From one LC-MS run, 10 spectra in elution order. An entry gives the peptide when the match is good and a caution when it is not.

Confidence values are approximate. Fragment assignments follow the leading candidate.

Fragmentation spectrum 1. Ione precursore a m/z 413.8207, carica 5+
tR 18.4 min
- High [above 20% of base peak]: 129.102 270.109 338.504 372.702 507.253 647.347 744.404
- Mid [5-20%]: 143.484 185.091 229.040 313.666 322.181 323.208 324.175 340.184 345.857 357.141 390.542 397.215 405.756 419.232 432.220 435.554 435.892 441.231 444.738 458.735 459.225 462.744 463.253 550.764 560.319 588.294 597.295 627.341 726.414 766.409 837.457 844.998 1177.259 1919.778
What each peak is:
185.091	b4-NH3++
270.109	internal PGD
313.666	b6-NH3++
322.181	b6++
323.208	internal PPK
324.175	y6++
338.504	y10+++
357.141	internal SPGD
372.702	y7++
419.232	b8++
432.220	y4
441.231	b13+++
458.735	y9++
507.253	y10++
550.764	y11++
560.319	y5
647.347	y6
744.404	y7
837.457	b8
Best match: KAAN[+0.9840]RTPPKSPGDPSKDRAA
Match probability: 85%
Organism: Homo sapiens | Neutral mass: 2064.067 Da

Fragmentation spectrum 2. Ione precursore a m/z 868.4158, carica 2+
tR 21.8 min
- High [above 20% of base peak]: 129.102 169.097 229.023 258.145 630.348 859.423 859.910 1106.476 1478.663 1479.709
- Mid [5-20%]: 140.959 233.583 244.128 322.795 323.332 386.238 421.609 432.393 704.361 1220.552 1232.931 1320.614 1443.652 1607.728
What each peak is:
169.097	internal PA
244.128	b2
258.145	y3
386.238	y4
630.348	b6
704.361	y8
859.423	p-H2O++
859.910	p-NH3++
1106.476	y11
1320.614	y13
1478.663	b14
1607.728	y16
Best match: KDTATLNC[+57.0215]QSSGSKPAA
Match probability: 90%
Organism: Homo sapiens | Neutral mass: 1734.817 Da

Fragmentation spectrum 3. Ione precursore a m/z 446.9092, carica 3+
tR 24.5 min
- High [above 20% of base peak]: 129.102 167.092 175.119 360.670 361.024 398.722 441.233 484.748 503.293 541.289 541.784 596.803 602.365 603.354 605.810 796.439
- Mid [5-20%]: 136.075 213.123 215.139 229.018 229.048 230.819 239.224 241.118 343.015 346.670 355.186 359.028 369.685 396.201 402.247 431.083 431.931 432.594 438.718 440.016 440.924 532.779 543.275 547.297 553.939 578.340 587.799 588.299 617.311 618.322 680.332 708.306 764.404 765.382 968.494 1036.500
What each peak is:
175.119	y1
241.118	b2-NH3
360.670	b6-NH3++
398.722	y6++
402.247	y3
441.233	p-NH3+++
484.748	y8++
503.293	y4
532.779	y9-NH3++
541.289	y9++
543.275	b5
596.803	y10-H2O++
602.365	y5
605.810	y10++
796.439	y6
968.494	y8
Best match: KELGDH[+57.0215]VTNLR
Match probability: 75%
Neutral mass: 1337.706 Da

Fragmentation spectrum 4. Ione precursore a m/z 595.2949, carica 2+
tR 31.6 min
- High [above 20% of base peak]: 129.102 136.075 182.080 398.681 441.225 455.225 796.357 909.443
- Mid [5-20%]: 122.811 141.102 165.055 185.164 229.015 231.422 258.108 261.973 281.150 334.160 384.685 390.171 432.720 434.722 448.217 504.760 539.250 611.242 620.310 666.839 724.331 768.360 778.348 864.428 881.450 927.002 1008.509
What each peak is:
136.075	Y immonium
182.080	y1
258.108	internal GAE
281.150	y2
334.160	b6++
390.171	b7-NH3++
398.681	b7++
455.225	b8++
504.760	b9++
539.250	b4
768.360	a7
778.348	b7-H2O
796.357	b7
881.450	a8
909.443	b8
1008.509	b9
Best match: KTDH[+57.0215]GAEIVY
Match probability: 45%
Alternatives: KTD[+57.0215]HGAEIVY (20%)
Neutral mass: 1188.575 Da

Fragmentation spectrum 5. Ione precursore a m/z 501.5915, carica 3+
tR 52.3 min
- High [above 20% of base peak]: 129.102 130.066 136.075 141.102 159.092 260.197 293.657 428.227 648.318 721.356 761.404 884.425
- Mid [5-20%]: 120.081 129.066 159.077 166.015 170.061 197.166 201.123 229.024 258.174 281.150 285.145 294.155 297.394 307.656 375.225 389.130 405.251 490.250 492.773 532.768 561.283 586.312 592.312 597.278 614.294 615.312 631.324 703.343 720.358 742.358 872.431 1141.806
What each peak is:
129.102	y1-H2O
159.092	W immonium
260.197	y2
281.150	y5++
307.656	b4++
375.225	y3
389.130	internal SADD
428.227	b3
490.250	y4
561.283	y5
586.312	a4
597.278	b4-NH3
614.294	b4
648.318	y6
742.358	b5
761.404	y7
872.431	y8-NH3
Best match: [+57.0215]-KNQWQLSADDLK
Match probability: 60%
Alternatives: K[+57.0215]NQWQLSADDLK (10%)
Neutral mass: 1501.753 Da

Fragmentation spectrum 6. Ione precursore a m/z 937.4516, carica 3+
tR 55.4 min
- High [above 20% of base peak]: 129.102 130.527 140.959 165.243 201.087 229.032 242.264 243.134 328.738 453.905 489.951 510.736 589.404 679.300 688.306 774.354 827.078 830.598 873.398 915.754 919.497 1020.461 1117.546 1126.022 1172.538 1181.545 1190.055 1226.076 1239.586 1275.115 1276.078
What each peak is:
201.087	internal AE
243.134	y2-H2O
510.736	b10++
688.306	b14-H2O++
873.398	b9-H2O
1020.461	b10
1117.546	y10
1126.022	b22++
1181.545	b23-NH3++
1190.055	b23++
1239.586	b24++
1275.115	b25++
Best match: KSSQTSGTNEQSSAIVSARDSEQVAEL picked at isotope +1
Match probability: 60%
Neutral mass: 2809.333 Da (M+1 peak)

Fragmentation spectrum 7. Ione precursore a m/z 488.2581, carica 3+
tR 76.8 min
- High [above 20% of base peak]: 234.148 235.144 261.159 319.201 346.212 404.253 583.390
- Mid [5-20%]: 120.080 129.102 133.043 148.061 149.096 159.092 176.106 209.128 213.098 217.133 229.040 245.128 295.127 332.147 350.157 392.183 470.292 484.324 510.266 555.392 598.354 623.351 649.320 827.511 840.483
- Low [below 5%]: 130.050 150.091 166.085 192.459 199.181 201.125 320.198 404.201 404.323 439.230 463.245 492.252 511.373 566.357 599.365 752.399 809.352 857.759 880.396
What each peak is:
133.043	C(cam) immonium
159.092	W immonium
213.098	y1
319.201	b6-NH3++
332.147	y2-H2O
350.157	y2
463.245	y3
470.292	b4
492.252	b8-NH3++
566.357	b5-NH3
583.390	b5
649.320	y4
809.352	y5
880.396	y6
Best match: KLLDIAC[+57.0215]WIHH[+57.0215]
Match probability: 75%
Neutral mass: 1461.752 Da

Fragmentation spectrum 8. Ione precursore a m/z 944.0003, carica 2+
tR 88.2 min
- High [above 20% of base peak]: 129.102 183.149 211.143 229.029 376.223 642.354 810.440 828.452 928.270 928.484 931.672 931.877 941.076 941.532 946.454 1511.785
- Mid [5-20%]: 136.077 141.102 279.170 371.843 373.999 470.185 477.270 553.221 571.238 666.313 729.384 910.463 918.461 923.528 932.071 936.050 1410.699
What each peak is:
183.149	internal LP-CO
211.143	internal LP
279.170	y2
376.223	y3
470.185	internal PEGGE
477.270	y4
571.238	internal PEGGET
642.354	b5
729.384	b6
810.440	b7-H2O
828.452	b7
923.528	b8-H2O
941.532	b8
946.454	y9
1410.699	b13
1511.785	b14
Best match: [+57.0215]-KQTQVSVLPEGGETPLF
Match probability: 25%
Neutral mass: 1885.986 Da

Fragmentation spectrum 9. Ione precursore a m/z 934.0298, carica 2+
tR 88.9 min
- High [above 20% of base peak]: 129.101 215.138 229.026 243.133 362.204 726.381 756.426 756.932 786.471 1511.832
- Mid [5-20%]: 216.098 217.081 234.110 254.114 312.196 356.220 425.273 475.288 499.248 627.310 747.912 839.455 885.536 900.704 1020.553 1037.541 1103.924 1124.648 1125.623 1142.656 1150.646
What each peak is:
215.138	a2
216.098	y2-H2O
217.081	y2-NH3
234.110	y2
243.133	b2
356.220	b3
362.204	y3
425.273	internal PTII
475.288	y4
499.248	internal PSSVQ
627.310	internal PSSVQQ
747.912	y14-NH3++
756.426	y14++
756.932	y14++ M+1
786.471	y7
885.536	y8
1124.648	y10-NH3
1511.832	y14
Best match: IEIPSSVQQVPTIIKQS
Match probability: 90%
Organism: Homo sapiens | Neutral mass: 1866.045 Da

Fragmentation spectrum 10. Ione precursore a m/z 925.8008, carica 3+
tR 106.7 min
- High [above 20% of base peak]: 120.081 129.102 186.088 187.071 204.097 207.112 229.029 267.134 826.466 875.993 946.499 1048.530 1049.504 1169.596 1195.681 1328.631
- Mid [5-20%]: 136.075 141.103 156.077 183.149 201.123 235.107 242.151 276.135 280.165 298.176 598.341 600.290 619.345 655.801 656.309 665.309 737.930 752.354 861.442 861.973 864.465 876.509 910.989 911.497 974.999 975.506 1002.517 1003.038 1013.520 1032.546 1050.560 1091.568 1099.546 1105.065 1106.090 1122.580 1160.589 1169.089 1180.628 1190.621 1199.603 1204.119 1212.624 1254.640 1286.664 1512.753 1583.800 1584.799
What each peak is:
120.081	F immonium
136.075	Y immonium
141.103	b3-H2O++
186.088	y2-H2O
187.071	y2-NH3
204.097	y2
861.442	b15++
864.465	b8
910.989	b16++
911.497	b16++ M+1
946.499	b17++
974.999	b18++
975.506	b18++ M+1
1032.546	b9-H2O
1048.530	b19++
1050.560	b9
1105.065	b20++
1160.589	b21-NH3++
1169.089	b21++
1169.596	b21++ M+1
1204.119	b22-NH3++
1212.624	b22++
Best match: KGLLTYTSWEDALSRVAGM[+15.9949]LQSFQG picked at isotope +1
Match probability: 90%
Organism: Homo sapiens | Neutral mass: 2774.381 Da (M+1 peak)

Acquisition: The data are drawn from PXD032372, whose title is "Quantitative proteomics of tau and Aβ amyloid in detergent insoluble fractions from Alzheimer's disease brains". The sample was obtained from Homo sapiens. The proteins underwent Lys-N digestion. Fragmentation was carried out by HCD, with Orbitrap Eclipse as the instrument.